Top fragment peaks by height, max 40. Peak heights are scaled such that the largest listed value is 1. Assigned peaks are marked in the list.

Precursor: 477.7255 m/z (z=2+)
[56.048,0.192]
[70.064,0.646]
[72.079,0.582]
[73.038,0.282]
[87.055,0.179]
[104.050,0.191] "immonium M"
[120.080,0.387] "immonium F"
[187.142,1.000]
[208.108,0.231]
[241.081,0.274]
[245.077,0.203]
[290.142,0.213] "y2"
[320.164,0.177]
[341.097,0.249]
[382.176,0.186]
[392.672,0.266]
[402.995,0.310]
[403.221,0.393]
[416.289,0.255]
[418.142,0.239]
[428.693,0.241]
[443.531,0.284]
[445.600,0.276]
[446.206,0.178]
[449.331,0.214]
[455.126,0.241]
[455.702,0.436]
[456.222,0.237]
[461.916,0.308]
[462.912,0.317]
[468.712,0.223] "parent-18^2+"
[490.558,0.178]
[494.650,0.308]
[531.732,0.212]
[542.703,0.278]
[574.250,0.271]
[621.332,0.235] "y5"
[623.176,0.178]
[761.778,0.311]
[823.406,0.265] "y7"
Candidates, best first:
- MDSAFLDR	90%
Modifications: none | Chemical formula: C40H63N11O14S | Explained intensity: 13% | Backbone bonds with an ion: 3 of 7 | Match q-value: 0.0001 | Protein's organism: Haloferax mediterranei | Neutral mass: 953.436 Da | Order not shown by the fragments: D2-S3, A4-L6, D7-R8

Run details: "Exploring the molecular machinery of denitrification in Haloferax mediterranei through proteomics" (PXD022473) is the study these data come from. Biological source: Haloferax mediterranei ATCC 33500. Experimental condition: strain: R-4 (ATCC 33500); material: membrane fraction (detergent micelles); genotype: wild type; treatment: anaerobic with 50 mM nitrate (denitrifying); time: 6 days anaerobic incubation; medium: 20% salt water with 0.5% yeast extract; extract: Triton X-100 solubilised membrane proteins; method: reversed-phase peptide LC, positive ESI QTOF, Auto MS/MS. Digestion: trypsin. How were the ions fragmented? By CID.